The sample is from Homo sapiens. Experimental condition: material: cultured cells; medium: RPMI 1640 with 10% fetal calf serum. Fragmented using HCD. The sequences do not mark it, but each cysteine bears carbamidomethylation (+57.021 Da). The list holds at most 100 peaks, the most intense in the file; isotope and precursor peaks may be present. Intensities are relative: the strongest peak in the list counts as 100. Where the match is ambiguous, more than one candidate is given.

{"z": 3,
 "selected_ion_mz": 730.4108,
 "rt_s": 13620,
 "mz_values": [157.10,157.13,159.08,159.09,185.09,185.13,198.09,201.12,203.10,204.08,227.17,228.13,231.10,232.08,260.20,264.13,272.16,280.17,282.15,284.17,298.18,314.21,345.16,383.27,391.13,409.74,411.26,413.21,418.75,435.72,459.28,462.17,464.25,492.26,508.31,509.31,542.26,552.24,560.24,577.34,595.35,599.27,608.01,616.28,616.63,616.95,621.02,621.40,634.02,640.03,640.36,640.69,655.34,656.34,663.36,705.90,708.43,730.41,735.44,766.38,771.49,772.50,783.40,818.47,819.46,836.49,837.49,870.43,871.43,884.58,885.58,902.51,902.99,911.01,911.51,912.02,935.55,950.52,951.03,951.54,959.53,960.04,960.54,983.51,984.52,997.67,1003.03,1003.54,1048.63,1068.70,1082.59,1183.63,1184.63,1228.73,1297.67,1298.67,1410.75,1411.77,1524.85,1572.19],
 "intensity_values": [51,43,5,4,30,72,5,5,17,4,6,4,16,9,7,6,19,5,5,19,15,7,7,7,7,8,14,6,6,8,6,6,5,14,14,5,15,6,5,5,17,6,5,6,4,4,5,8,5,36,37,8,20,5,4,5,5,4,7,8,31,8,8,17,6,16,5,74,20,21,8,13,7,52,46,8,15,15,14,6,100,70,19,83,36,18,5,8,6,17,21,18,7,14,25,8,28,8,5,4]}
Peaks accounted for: y2 +HK 284.17; y3 +E 413.21; y4 +E 542.26; y5 +I 655.34; y6 +Q 783.40; y7 +S 870.43; y7²⁺ 435.72; y8 +L 983.51; y8²⁺ 492.26; y9 +V 1082.59; y10 +T 1183.63; y11 +N 1297.67; y12 +L 1410.75; y16²⁺ 911.01; y17²⁺ +P 959.53; y17³⁺ 640.03; b2 +IA 185.13; b3 +S 272.16; y6-NH3 766.38; y17-H2O²⁺ 950.52; a2 157.13; prec³⁺ 730.41; internal SP-CO 157.10; internal AS 159.08; internal SP 185.09; internal SL 201.12; internal LI 227.17; internal LN 228.13; internal SPP-H2O 264.13; internal PSL-H2O 280.17; internal SPP 282.15; internal PSL 298.18; internal SLI 314.21; internal PSLI 411.26; internal PPSLI 508.31; internal PPSLIL 621.40; internal PPSLI M+1 509.31; y17³⁺ M+1 640.36; y17³⁺ M+2 640.69; y5 M+1 656.34; y7 M+1 871.43; y16²⁺ M+1 911.51; y16²⁺ M+2 912.02; y17-H2O²⁺ M+1 951.03; y17²⁺ M+1 960.04; y17²⁺ M+2 960.54; y8 M+1 984.52; y10 M+1 1184.63; y11 M+1 1298.67
What it could be:
1) IASPPSLILNTVLSQIEEHK: near certain
Modified residues: none
Chemical formula: C98H165N25O31
Cleavages seen: 14 of 19
Protein: Microtubule-actin cross-linking factor 1, isoforms 6/7 (MACF1, O94854)